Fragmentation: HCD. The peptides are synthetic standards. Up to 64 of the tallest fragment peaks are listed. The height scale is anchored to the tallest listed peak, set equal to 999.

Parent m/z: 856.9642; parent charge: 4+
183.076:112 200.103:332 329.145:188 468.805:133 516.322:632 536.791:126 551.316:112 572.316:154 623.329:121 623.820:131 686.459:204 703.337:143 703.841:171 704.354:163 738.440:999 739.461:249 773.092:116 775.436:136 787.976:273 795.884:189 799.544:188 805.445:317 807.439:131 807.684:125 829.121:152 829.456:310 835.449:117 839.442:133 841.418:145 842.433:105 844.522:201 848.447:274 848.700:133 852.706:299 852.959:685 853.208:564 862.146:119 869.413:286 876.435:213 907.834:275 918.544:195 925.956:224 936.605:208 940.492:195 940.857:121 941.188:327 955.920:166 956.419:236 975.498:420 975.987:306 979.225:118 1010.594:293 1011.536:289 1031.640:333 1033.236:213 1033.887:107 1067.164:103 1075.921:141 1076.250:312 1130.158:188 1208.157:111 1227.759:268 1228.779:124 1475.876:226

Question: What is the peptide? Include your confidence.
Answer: AQEYLVHVAPHC(+57.02)ANFLVPSQNLHLTLALLR (very strong, 99%)

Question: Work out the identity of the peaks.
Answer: 738.440: y13++; 852.959: prec-NH3++++ 13C; 853.208: prec-NH3++++ 13C2; 975.498: b17++; 200.103: b2; 941.188: y25+++ 13C; 805.445: y21+++; 1076.250: y28+++ 13C; 829.456: y22+++ 13C; 852.706: prec-NH3++++; 1010.594: y18++; 1011.536: b9; 869.413: b15++; 907.834: y24+++; 787.976: y14++; 1475.876: y13; 925.956: b16++; 936.605: y8; 686.459: y6; 844.522: y15++; 940.492: b8; 795.884: b14++; 799.544: y7; 329.145: b3; 703.841: b12++ 13C; 704.354: b6; 829.121: y22+++; 841.418: b7; 703.337: b12++; 1075.921: y28+++; 468.805: y8++; 940.857: y25+++; 623.329: b11++; 862.146: y23+++; 773.092: y20+++; 183.076: b2-NH3

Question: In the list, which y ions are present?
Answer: y6, y7, y8, y13, y14, y15, y18, y20, y21, y22, y23, y24, y25 and y28.